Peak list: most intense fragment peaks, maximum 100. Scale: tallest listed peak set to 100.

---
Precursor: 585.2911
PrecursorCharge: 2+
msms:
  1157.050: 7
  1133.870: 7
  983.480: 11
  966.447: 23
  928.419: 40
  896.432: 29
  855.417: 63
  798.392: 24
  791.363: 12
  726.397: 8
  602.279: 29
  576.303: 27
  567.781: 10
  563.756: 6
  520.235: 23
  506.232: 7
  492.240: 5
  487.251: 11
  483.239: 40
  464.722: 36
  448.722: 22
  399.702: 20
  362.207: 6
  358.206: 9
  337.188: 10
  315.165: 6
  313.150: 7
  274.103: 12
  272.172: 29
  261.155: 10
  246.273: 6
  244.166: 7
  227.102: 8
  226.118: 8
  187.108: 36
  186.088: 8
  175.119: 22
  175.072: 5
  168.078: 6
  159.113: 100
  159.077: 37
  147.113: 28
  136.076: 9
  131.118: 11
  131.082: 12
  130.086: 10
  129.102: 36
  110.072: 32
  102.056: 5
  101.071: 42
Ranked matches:
1. SVQGPVDENPK, 99%
Mods: none
Chemical formula: C49H80N14O19
Precursor error: -4.1 ppm
Bonds covered: 8 of 10
Protein: S phase cyclin A-associated protein in the ER (Scaper, F8VQ70)
Organism: Mus musculus
Specificity: one end was not made by the enzyme
Order not shown by the fragments: S1-V2, P5-V6
Ions assigned:
- 101.071: immonium Q
- 102.056: immonium E
- 129.102: y1-H2O
- 130.086: y1-NH3
- 147.113: y1
- 159.113: a2
- 186.088: int(QG)
- 187.108: b2
- 244.166: y2
- 315.165: b3
- 358.206: y3
- 399.702: y7²⁺
- 483.239: y9-H2O²⁺
- 487.251: y4
- 492.240: y9²⁺
- 602.279: y5
- 798.392: y7
- 855.417: y8
- 966.447: y9-NH3
- 983.480: y9

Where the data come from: The sample comes from Mus musculus. Recorded for this sample: material: brain. The sample was digested using trypsin. The peptides were measured on Q Exactive.